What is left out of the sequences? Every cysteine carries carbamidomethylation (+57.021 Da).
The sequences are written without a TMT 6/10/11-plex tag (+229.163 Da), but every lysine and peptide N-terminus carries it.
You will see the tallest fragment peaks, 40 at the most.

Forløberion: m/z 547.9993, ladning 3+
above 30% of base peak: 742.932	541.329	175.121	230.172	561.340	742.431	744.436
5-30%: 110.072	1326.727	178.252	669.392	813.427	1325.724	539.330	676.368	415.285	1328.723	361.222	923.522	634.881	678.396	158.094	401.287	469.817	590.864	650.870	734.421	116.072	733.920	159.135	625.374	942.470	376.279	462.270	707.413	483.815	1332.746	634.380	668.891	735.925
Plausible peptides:
1) LKEHDVSSIR - 0.99
Formula: C66[13C]8H126N18[15N]2O21
Monoisotopic mass: 1640.9615 Da
Bonds covered: 7 of 9
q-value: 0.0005
From protein: AMP-dependent synthetase and ligase (Dhaf_3638, B8FQW8)
Position in protein: 296-305
Species: Desulfitobacterium hafniense
Observed mass: 1640.976 Da
Fragment annotation:
H immonium: 110.072
y(1)-NH3: 158.094
y(1): 175.121
cleaved tag: 230.172
b(3)++: 415.285
y(4): 462.270
b(4)++: 483.815
b(5)++: 541.329
y(5): 561.340
b(6)++: 590.864
b(7)-H2O++: 625.374
b(7)++: 634.380
b(7)++ isotope: 634.881
b(8)-H2O++: 668.891
y(6): 676.368
y(7): 813.427
y(8): 942.470

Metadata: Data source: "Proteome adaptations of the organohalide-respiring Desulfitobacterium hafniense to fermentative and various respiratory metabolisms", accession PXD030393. The sample was taken from Desulfitobacterium hafniense DCB-2. Experimental condition: strain: DCB-2; material: cells; extract: OFF-Gel peptide fraction; fraction: 09. Peptides were produced with trypsin as the protease. Acquisition: HCD on Orbitrap Fusion Lumos.